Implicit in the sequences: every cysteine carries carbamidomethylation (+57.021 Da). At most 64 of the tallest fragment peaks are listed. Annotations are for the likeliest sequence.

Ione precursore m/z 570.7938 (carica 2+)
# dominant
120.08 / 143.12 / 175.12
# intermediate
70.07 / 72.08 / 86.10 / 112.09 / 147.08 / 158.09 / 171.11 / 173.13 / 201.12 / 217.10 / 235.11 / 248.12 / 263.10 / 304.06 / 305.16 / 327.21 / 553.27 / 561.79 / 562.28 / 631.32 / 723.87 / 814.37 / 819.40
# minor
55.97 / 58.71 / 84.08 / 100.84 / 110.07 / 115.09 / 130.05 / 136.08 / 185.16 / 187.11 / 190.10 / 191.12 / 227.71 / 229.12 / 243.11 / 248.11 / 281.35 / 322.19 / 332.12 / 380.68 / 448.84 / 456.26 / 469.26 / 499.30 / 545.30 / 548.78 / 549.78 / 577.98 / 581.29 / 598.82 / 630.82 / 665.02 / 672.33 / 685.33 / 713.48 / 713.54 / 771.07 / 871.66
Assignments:
y1 +R: 175.12
y2 +F: 322.19
y3 +F: 469.26
y5 +DT: 685.33
y6 +E: 814.37
b2 +GI: 171.11
b3 +R: 327.21
b4 +E: 456.26
b6 +DT: 672.33
b7 +F: 819.40
y1-NH3: 158.09
y2-NH3: 305.16
b5-H2O: 553.27
a2: 143.12
p-H2O^2: 561.79
p-NH3^2: 562.28
imm. L/I: 86.10
imm. R-NH3: 112.09
imm. F: 120.08
Suggested sequence: GIREDTFFR
Probability: 0.99
PTMs: none
Calculated monoisotopic mass: 1139.5724 Da
Error: +0.6 ppm
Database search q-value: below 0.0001
Taxon: Cryptococcus neoformans

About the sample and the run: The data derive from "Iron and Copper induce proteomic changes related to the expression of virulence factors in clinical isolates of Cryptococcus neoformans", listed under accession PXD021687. Derived from Cryptococcus neoformans VNI. Sample conditions: strain: clinical isolate 2807 (VNI); material: cytoplasmic protein extract of yeast cells; medium: minimal medium. Proteins were subjected to digestion with trypsin. MS/MS acquired on Q Exactive HF.